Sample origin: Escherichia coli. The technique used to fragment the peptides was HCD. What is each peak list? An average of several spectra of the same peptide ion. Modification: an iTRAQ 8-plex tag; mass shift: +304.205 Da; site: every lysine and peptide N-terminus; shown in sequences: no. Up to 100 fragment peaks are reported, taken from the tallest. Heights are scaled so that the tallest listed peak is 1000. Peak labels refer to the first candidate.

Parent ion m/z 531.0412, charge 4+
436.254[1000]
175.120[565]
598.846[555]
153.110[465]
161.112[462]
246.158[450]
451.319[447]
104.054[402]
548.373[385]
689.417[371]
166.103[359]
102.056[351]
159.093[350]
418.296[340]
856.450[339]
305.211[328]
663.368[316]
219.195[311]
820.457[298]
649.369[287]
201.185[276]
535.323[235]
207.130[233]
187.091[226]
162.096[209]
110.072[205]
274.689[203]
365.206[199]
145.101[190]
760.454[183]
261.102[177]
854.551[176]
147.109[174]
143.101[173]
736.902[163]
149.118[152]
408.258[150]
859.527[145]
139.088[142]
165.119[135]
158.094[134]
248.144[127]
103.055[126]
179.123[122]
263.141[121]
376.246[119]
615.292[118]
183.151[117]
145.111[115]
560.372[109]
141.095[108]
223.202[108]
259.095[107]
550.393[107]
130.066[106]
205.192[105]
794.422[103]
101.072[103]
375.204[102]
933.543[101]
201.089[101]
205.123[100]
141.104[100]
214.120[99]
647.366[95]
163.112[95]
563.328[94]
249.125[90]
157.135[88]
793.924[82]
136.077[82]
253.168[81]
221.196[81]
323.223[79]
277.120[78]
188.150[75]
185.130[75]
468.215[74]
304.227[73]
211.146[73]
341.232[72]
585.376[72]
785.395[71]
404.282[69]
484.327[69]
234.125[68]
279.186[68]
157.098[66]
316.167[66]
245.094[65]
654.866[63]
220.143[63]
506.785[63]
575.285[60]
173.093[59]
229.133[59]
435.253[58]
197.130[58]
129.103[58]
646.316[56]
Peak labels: imm(E) (102.056); imm(M) (104.054); y1-NH3 (158.094); y1 (175.120); y2-NH3 (229.133); y2 (246.158); whole tag (305.211); ALR internal (341.232); y3 (375.204); a1 (408.258); b1 (436.254); y9++ (506.785); b2 (535.323); y10++ (563.328); y5 (575.285); y11++ (598.846); y6 (646.316); b3 (649.369); y12++ (663.368); y13++ (736.902); y14++ (793.924); y14++ isotope (794.422)
Best hit: MVNFEALRPLAAEEAR (99%)
Mods: only the fixed ones
Formula: C86[13C]7H153N26[15N]O27S
Explained intensity: 32%
Protein match: USG-1 protein (usg, P08390)
Residues the ladder does not order: R8-L10, A12-E13